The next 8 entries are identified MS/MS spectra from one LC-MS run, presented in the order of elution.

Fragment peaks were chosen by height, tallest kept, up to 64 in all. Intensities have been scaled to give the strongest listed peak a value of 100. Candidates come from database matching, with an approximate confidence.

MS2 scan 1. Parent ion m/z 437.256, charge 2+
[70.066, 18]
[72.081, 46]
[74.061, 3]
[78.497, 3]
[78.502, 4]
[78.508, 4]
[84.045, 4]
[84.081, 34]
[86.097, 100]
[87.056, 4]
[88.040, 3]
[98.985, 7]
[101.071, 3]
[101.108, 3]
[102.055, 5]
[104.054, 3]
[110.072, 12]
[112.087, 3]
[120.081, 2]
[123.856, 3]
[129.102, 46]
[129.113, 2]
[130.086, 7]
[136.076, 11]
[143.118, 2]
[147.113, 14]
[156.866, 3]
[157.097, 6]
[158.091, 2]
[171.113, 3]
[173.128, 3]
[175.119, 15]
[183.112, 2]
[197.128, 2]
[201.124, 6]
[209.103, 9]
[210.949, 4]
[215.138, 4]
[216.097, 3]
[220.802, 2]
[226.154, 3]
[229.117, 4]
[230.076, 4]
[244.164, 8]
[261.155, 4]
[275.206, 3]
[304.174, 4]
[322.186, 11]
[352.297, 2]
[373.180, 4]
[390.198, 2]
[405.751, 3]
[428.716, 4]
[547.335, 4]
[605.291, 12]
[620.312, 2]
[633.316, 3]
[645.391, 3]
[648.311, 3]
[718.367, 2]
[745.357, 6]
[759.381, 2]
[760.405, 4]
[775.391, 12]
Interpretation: LDIQEKK
Certainty: 90%
Peaks accounted for:
84.045 → immonium E-H2O
84.081 → immonium K-NH3
86.097 → immonium L/I
88.040 → immonium D
101.071 → immonium Q
101.108 → immonium K
102.055 → immonium E
129.102 → y1-H2O
130.086 → y1-NH3
147.113 → y1
201.124 → a2
229.117 → b2
275.206 → y2
645.391 → y5
760.405 → y6

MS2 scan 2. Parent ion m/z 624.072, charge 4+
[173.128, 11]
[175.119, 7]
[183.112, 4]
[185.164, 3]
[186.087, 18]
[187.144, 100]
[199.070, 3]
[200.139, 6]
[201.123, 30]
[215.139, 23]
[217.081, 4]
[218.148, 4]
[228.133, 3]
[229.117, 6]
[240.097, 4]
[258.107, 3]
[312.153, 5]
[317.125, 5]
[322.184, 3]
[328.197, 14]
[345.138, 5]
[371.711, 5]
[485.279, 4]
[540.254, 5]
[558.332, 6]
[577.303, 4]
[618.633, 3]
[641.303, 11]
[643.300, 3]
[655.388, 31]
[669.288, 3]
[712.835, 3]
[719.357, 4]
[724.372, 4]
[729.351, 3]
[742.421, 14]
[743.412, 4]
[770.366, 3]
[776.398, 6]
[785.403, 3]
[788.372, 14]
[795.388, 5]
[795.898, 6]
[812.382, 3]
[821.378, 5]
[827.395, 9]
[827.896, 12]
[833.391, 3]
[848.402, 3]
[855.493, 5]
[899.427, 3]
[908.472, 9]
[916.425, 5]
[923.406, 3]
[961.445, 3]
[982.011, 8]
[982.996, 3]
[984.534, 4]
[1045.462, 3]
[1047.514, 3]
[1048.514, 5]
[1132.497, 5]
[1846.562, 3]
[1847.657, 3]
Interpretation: TIANMFGSSEKETIELSPTGRPK
Certainty: 90%
Peaks accounted for:
173.128 → int LS-CO
183.112 → int LS-H2O
186.087 → int AN
187.144 → a2
199.070 → int SE-H2O
201.123 → int LS
215.139 → b2
217.081 → int SE
317.125 → int ANM
328.197 → y6^2
371.711 → y7^2
558.332 → y5
655.388 → y6
742.421 → y7
855.493 → y8
908.472 → y17^2
982.011 → y18^2
984.534 → y9
1047.514 → b20^2

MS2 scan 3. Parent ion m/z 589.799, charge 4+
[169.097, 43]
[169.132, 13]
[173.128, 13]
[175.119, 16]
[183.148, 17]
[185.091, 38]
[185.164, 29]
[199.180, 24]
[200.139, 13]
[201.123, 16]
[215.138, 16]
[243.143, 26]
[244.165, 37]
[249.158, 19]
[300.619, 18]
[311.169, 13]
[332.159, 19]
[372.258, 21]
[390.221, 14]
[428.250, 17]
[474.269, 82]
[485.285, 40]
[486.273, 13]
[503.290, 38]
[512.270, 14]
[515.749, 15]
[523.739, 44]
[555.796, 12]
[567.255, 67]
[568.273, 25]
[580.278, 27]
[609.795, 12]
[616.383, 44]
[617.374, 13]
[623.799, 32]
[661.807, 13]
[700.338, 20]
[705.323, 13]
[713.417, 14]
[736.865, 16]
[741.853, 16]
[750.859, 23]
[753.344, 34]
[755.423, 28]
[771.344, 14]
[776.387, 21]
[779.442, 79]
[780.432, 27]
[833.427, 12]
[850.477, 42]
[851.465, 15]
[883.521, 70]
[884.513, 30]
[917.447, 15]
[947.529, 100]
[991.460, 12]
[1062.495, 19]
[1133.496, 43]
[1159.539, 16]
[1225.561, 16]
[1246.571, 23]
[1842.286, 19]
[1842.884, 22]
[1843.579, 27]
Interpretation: SPADQDRFICIYPAYLNNKK
Certainty: 90%
Peaks accounted for:
185.091 → b2
332.159 → int YPA
390.221 → y6^2
474.269 → y8^2
486.273 → y4-NH3
503.290 → y4
515.749 → b9^2
555.796 → y9^2
567.255 → b10^2
616.383 → y5
623.799 → b11^2
705.323 → b12^2
779.442 → y6
850.477 → y7
947.529 → y8
1133.496 → b10
1246.571 → b11

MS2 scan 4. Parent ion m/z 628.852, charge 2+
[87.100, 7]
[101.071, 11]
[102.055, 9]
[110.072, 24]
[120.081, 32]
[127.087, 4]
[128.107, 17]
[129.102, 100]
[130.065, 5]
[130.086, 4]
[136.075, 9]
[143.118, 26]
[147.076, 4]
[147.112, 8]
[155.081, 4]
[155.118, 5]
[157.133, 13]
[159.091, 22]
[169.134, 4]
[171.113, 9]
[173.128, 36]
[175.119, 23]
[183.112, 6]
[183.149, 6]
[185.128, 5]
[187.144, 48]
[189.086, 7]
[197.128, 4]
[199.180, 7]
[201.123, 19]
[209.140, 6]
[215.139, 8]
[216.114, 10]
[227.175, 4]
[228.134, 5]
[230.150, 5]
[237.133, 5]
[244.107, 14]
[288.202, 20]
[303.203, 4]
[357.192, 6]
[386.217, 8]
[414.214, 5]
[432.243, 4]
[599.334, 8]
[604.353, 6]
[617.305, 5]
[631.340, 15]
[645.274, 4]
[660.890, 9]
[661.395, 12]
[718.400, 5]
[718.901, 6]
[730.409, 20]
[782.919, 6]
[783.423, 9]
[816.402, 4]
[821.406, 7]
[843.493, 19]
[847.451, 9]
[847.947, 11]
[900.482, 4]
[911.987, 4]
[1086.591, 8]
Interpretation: GIGWLVAQEGVK
Certainty: 99%
Peaks accounted for:
101.071 → immonium Q
102.055 → immonium E
129.102 → y1-H2O
130.086 → y1-NH3
143.118 → a2
147.112 → y1
159.091 → immonium W
171.113 → b2
228.134 → b3
303.203 → y3
357.192 → y7-NH3^2
386.217 → a4
414.214 → b4
432.243 → y4
631.340 → y6
730.409 → y7
843.493 → y8
1086.591 → y10

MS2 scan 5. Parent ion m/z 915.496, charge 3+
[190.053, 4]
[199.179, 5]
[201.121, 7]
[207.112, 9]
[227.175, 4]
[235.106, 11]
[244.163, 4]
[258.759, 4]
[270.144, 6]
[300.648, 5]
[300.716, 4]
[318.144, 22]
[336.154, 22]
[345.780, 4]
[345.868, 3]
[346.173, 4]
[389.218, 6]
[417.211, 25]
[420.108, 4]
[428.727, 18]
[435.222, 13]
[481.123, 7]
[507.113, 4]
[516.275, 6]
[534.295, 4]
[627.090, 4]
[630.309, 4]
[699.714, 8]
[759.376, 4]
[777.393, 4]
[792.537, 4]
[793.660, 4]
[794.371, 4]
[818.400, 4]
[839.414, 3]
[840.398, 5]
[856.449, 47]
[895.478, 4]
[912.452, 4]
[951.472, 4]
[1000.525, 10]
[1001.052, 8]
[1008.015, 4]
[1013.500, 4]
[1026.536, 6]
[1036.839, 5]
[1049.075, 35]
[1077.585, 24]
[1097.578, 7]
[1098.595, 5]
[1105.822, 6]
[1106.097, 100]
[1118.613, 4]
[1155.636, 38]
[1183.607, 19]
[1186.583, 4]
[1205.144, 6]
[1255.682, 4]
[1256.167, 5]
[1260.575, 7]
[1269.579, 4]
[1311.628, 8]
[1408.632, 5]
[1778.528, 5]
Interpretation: AYTVVGGPPGGPPVRELAAVPPELTGSR
Certainty: 90%
Peaks accounted for:
201.121 → int TV
207.112 → a2
235.106 → b2
318.144 → b3-H2O
336.154 → b3
417.211 → b4-H2O
428.727 → y8^2
435.222 → b4
516.275 → b5-H2O
534.295 → b5
839.414 → y8-NH3
856.449 → y8
895.478 → b19^2
1049.075 → y21^2
1077.585 → y22^2
1097.578 → y11
1106.097 → y23^2
1155.636 → y24^2
1205.144 → y25^2
1255.682 → y26^2

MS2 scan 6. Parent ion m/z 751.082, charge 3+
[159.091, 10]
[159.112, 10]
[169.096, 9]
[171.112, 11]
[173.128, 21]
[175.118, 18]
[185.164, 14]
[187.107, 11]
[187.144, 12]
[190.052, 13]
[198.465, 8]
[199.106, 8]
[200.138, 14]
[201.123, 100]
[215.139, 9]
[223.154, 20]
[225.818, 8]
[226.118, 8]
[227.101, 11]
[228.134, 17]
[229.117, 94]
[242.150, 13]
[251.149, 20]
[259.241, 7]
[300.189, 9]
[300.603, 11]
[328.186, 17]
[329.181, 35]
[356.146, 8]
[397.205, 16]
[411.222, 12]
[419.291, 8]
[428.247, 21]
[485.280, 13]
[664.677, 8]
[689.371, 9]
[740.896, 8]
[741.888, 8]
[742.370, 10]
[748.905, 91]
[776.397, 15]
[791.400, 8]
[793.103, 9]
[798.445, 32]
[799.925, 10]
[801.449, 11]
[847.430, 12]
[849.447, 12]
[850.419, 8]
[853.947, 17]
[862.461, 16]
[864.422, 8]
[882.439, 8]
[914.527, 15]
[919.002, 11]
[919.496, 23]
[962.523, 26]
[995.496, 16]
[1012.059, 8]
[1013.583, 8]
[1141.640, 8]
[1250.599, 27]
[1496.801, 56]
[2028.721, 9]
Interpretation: DLVSLQVPEEQVLNAALREK
Certainty: 90%
Peaks accounted for:
159.112 → int VS-CO
169.096 → int VS-H2O
187.107 → int VS
199.106 → int PE-CO
200.138 → int QV-CO
201.123 → a2
227.101 → int PE
228.134 → int QV
229.117 → b2
242.150 → int LQ
300.189 → a3
328.186 → b3
329.181 → int SLQ
356.146 → int PEE
397.205 → b4-H2O
428.247 → int VSLQ
748.905 → y13^2
798.445 → y14^2
801.449 → y7
853.947 → y15-NH3^2
862.461 → y15^2
914.527 → y8
919.002 → y16^2
919.496 → y16^2 iso1
962.523 → y17^2
1012.059 → y18^2
1496.801 → y13

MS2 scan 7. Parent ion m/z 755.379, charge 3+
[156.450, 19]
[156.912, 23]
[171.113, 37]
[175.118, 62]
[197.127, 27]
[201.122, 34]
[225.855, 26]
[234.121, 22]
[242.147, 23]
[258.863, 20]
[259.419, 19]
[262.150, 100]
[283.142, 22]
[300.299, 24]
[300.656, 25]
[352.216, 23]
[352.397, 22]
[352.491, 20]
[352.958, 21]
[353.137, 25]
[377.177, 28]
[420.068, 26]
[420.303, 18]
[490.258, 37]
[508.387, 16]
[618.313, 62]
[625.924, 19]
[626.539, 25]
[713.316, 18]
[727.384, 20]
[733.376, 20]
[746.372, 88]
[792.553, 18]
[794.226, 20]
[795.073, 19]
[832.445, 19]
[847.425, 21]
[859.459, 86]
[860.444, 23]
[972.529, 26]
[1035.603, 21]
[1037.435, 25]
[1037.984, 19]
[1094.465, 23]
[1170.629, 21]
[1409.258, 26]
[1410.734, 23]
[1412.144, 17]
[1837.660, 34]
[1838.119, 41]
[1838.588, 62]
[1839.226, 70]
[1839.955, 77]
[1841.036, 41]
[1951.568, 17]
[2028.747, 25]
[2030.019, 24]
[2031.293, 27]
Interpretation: IGSSELQEFCPTILQQLDSR
Certainty: 99%
Peaks accounted for:
171.113 → b2
175.118 → y1
262.150 → y2
300.656 → y5-H2O^2
377.177 → y3
490.258 → y4
618.313 → y5
746.372 → y6
859.459 → y7
972.529 → y8
1094.465 → b10
1170.629 → y10

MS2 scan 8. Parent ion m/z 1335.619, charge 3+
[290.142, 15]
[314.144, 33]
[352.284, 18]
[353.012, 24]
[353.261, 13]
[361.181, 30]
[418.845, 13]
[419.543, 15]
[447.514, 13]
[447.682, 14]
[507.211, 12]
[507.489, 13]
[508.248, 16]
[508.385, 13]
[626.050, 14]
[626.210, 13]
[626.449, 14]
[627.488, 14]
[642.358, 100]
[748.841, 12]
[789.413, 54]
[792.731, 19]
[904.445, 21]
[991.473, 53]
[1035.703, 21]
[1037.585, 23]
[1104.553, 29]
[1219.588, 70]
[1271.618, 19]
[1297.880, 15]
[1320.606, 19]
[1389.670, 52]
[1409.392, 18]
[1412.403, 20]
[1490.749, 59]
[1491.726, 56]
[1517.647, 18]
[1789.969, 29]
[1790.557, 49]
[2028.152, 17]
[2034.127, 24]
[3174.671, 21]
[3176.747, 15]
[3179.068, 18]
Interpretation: NQAFGM(ox)NNSLSSNIFNGTDGSENVTGLDLSDFPALADR
Certainty: 90%
Peaks accounted for:
290.142 → y2
314.144 → b3
361.181 → y3
642.358 → y6
789.413 → y7
904.445 → y8
991.473 → y9
1104.553 → y10
1219.588 → y11
1389.670 → y13
1490.749 → y14

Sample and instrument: The sample derives from Homo sapiens. Conditions of this sample: strain: HEK293; material: cell lysate; extract: GFP-Trap affinity pull-down. The proteins had been digested by trypsin. Acquisition details: instrument Q Exactive HF-X, fragmentation HCD.